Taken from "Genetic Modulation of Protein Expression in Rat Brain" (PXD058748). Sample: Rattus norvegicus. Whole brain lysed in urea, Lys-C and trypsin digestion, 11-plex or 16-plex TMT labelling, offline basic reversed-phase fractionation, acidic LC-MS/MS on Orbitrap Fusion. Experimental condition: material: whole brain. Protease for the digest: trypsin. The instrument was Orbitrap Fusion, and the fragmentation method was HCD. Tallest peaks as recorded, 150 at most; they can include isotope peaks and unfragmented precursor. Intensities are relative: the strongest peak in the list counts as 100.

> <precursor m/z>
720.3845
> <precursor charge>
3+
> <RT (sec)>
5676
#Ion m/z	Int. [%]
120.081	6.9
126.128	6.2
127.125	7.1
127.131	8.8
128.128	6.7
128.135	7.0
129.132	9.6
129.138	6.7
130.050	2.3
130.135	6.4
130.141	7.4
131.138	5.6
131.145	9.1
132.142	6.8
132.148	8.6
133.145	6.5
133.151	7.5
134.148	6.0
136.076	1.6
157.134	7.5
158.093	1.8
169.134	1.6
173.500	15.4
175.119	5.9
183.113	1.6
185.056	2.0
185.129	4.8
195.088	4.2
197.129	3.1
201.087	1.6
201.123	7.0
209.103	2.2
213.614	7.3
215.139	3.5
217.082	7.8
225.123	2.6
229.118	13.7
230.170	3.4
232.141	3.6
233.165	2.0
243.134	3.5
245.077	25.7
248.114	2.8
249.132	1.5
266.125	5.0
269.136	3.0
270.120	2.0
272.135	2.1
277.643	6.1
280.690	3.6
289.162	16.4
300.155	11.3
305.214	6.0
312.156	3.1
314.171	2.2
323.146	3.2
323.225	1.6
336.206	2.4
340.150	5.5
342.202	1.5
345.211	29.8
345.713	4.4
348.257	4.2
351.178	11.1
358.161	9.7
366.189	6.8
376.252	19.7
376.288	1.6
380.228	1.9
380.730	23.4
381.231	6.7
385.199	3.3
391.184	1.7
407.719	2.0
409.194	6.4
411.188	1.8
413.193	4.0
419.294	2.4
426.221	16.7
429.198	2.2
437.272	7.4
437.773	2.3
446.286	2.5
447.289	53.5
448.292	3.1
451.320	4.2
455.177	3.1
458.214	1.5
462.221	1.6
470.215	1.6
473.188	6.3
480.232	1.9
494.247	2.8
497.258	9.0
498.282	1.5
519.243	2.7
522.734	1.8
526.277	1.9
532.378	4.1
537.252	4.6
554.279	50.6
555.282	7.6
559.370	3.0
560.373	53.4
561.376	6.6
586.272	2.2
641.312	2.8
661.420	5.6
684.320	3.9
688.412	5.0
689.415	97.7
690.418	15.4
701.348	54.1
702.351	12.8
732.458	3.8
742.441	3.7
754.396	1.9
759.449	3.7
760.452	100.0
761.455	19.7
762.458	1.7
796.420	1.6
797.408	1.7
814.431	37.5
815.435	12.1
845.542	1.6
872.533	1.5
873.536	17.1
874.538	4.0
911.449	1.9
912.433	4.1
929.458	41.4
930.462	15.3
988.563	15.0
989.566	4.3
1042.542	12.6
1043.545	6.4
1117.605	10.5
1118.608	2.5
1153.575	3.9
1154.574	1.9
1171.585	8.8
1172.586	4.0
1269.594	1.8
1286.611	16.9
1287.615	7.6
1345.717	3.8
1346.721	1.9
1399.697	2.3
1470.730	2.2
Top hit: [TMTpro]-AALEAIDELDLFGAHGGR [99%]
Monoisotopic mass: 2158.1343 Da
Error: -1.2 ppm
Explained intensity: 86%
Bond coverage: 17 of 17
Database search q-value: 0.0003
Stretches of unproven order: none
Assignments: b5 (760.452); b4 (689.415); y7 (701.348); b2 (447.289); b3 (560.373); y6 (554.279); y9 (929.458); y8 (814.431); int(DE) (245.077); b5 13C (761.455); b1 (376.252); b6 (873.536); y12 (1286.611); y4 (426.221); y3 (289.162); b4 13C (690.418); y9 13C (930.462); b7 (988.563); int(ID) (229.118); y7 13C (702.351); y10 (1042.542); y8 13C (815.435); int(AID) (300.155); y7 2+ (351.178); b8 (1117.605); int(IDE) (358.161); reporter ion (129.132); reporter ion (131.145); y5 (497.258); reporter ion (127.131); y11 (1171.585); reporter ion (132.148); int(DE-CO) (217.082); y6 13C (555.282); y12 13C (1287.615); reporter ion (133.151); int(AL-CO) (157.134); reporter ion (130.141); y4 2+ (213.614); reporter ion (127.125); reporter ion (128.135); int(ID-CO) (201.123); imm(F) (120.081); reporter ion (132.142); reporter ion (128.128); reporter ion (129.138); b3 13C (561.376); reporter ion (133.145); y4-NH3 (409.194); reporter ion (130.135); y10 13C (1043.545); int(DELD) (473.188); reporter ion (126.128); y6 2+ (277.643); reporter ion (134.148); intact tag (305.214); y1 (175.119); reporter ion (131.138); a4 (661.420); int(IDE-H2O) (340.150); int(GAH) (266.125); int(AL) (185.129); y6-NH3 (537.252); b7 13C (989.566); int(HG) (195.088); a1 (348.257); y9-NH3 (912.433); a3 (532.378); int(FGAH) (413.193); y11 13C (1172.586); b6 13C (874.538); y11-H2O (1153.575); y7-NH3 (684.320); a5 (732.458); b10 (1345.717); b5-H2O (742.441); y2 (232.141); int(LE) (243.134); int(LE-CO) (215.139); int(GAHG) (323.146); b2 13C (448.292); int(LE-H2O) (225.123); b8 13C (1118.608); a2 (419.294); y13 (1399.697); int(ALE) (314.171); int(EAID) (429.198); int(AH) (209.103); y14 (1470.730); y3-NH3 (272.135); y8 2+ (407.719); y11-H2O 13C (1154.574); y9-H2O (911.449); b10 13C (1346.721); y5-NH3 (480.232); y12-NH3 (1269.594); y1-NH3 (158.093); b5 13C2 (762.458); y8-NH3 (797.408); int(EA) (201.087); a6 (845.542); int(LDL) (342.202); y5 2+ (249.132)